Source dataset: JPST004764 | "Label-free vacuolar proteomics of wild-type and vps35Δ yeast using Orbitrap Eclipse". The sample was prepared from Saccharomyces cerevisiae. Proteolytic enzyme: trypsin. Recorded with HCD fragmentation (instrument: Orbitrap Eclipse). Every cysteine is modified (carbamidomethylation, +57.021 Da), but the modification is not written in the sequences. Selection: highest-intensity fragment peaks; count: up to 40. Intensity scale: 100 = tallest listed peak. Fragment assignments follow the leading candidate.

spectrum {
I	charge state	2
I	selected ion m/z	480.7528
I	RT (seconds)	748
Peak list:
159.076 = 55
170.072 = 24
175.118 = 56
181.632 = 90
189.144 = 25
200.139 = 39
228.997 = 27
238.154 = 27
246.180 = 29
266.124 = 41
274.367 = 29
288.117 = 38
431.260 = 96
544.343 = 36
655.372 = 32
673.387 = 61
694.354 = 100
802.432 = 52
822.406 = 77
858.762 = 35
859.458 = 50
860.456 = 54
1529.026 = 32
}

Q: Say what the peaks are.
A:
- 246.18: y2 +VK
- 431.26: y4 +GQ
- 544.34: y5 +L
- 673.39: y6 +E
- 802.43: y7 +E
- 859.46: y8 +G
- 159.08: b2 +TG
- 288.12: b3 +E
- 655.37: y6-H2O
- 860.46: y8 isotope

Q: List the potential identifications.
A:
* TGEELGQVK (high, 99%)